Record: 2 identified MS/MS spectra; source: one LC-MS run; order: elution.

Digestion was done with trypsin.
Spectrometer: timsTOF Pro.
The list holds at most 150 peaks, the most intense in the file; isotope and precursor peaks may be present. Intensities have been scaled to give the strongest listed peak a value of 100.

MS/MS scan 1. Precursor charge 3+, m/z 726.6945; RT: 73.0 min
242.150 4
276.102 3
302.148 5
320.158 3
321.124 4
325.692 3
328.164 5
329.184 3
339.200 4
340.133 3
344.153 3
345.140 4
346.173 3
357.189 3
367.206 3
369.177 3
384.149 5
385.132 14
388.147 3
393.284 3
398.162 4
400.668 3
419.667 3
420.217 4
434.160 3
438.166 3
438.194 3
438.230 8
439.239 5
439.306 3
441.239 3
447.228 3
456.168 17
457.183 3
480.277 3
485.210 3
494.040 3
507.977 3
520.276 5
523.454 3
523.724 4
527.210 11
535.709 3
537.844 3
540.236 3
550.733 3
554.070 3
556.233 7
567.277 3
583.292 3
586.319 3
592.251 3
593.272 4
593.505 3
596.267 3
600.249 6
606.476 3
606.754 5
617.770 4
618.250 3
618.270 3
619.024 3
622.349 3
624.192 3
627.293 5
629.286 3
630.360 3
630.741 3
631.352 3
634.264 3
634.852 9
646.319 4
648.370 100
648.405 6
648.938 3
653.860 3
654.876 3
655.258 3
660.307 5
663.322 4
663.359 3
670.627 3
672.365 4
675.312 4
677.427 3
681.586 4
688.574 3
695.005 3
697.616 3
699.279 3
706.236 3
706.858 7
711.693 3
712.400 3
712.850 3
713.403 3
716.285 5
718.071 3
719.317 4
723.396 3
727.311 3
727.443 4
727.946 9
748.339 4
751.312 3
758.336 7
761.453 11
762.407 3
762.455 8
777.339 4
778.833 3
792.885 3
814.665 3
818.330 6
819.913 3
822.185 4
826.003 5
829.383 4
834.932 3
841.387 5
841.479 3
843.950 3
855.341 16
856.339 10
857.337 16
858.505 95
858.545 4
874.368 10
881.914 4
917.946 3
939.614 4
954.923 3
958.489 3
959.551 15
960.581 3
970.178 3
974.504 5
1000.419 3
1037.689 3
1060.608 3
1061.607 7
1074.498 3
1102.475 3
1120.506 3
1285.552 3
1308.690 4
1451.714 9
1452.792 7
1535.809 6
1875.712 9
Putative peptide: ETGDAAGNTGPFTTPIPLQYK (prob. 90%)
Labelled peaks:
242.150: internal-LQ
302.148: internal-GPF
328.164: internal-PFT-H2O
339.200: internal-PLQ
344.153: internal-AGNT
345.140: internal-TGDA
346.173: internal-PFT
385.132: b4-H2O
438.230: y3
456.168: b5-H2O
480.277: y8++
527.210: b6-H2O
631.352: y5-NH3
648.370: y5
672.365: y12-H2O++
712.400: internal-PIPLQY
716.285: b8
723.396: y13-NH3++
761.453: y6
762.455: y6 13C
841.479: y7-NH3
843.950: y16-H2O++
857.337: b10-NH3
858.505: y7
874.368: b10
959.551: y8
974.504: y19++
1060.608: y9

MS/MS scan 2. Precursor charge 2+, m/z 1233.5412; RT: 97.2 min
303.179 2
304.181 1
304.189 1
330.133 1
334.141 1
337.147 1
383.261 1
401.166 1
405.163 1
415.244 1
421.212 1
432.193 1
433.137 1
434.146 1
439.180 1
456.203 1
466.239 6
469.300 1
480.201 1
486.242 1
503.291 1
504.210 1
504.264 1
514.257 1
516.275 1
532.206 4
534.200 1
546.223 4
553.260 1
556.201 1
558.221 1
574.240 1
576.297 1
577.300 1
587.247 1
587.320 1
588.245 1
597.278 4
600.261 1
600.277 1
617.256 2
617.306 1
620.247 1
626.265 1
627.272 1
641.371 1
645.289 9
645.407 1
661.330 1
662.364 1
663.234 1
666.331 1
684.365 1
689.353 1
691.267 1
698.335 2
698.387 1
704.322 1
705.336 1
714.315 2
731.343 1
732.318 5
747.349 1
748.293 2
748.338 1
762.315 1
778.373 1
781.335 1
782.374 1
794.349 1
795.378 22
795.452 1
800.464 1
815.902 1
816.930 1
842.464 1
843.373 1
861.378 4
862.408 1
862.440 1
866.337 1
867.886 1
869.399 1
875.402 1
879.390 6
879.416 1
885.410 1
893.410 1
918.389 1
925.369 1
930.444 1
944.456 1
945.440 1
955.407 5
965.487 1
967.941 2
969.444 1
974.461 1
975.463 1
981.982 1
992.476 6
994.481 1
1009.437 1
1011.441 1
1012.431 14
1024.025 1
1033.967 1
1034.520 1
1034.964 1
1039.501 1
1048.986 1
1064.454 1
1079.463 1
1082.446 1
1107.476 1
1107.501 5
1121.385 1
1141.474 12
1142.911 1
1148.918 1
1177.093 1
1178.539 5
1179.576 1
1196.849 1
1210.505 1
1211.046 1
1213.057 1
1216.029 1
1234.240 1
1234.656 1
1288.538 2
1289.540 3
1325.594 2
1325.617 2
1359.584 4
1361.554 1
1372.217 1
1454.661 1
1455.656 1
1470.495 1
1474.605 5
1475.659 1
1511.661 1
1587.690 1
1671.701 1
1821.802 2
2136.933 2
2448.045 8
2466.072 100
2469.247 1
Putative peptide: VDDAMLSFLDAFEGC[Carbamidomethyl]PTMYQR (prob. 99%)
Labelled peaks:
303.179: y2
304.181: y2 13C
330.133: b3
334.141: internal-DAF
401.166: b4
433.137: internal-DDAM
466.239: y3
504.210: a5
532.206: b5
597.278: y4
627.272: b6-H2O
645.289: b6
698.335: y5
704.322: a7
714.315: b7-H2O
732.318: b7
794.349: y13++
795.378: y6
861.378: b8-H2O
867.886: y14++
879.390: b8
955.407: y7
967.941: y16++
974.461: b9-H2O
975.463: b9-H2O 13C
992.476: b9
1012.431: y8
1107.501: b10
1141.474: y9
1178.539: b11
1288.538: y10
1325.617: b12
1359.584: y11
1454.661: b13
1455.656: b13 13C
1474.605: y12
1511.661: b14
1587.690: y13
1671.701: b15
1821.802: y15
2136.933: y18
2466.072: precursor